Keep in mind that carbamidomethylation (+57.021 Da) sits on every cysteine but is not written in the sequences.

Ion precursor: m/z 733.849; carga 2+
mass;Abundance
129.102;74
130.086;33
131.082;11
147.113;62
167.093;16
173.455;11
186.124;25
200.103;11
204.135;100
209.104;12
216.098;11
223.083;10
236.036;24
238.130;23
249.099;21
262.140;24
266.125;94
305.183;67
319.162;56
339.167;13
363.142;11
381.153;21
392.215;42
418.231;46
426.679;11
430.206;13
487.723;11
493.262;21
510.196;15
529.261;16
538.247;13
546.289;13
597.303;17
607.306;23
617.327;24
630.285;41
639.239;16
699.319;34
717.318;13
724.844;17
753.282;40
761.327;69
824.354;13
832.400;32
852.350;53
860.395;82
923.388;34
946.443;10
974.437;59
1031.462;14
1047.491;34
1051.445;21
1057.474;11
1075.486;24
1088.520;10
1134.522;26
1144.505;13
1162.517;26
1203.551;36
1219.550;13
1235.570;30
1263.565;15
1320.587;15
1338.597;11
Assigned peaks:
| m/z | ion |
|---|---|
| 147.11 | y1 |
| 204.14 | y2 |
| 305.18 | y3 |
| 392.22 | y4 |
| 493.26 | y5 |
| 607.31 | y6 |
| 597.30 | y11++ |
| 430.21 | b4 |
| 630.29 | b6 |
| 761.33 | b7 |
| 860.40 | b8 |
| 974.44 | b9 |
| 487.72 | b9++ |
| 1075.49 | b10 |
| 538.25 | b10++ |
| 1162.52 | b11 |
| 1263.57 | b12 |
| 1320.59 | b13 |
| 129.10 | y1-H2O |
| 130.09 | y1-NH3 |
| 186.12 | y2-H2O |
| 1057.47 | b10-H2O |
| 1144.51 | b11-H2O |
| 131.08 | a2 |
| 832.40 | a8 |
| 946.44 | a9 |
| 1047.49 | a10 |
| 1134.52 | a11 |
| 1235.57 | a12 |
| 724.84 | prec-H2O++ |
| 216.10 | internal NT |
Rank 1: SADRAEMVNTSTGK, probability 99%
Calculated mass: 1465.6831 Da | Explained intensity: 57% | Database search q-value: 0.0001 | Protein match: Fusobacterium outer membrane protein family (HMPREF0397_1154, D5RD69) | Position in protein: 381-394 | Species: Fusobacterium nucleatum | Order taken from the database: S1-D3, A5-E6

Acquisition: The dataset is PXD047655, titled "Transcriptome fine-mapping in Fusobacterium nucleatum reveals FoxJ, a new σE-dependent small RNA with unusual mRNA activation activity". The material is from Fusobacterium nucleatum subsp. nucleatum ATCC 23726. Sample conditions: strain: ATCC 23726; material: cells; genome: NZ_CP028109.1. The protein sample was treated with trypsin for digestion. Instrument: Orbitrap Fusion, HCD.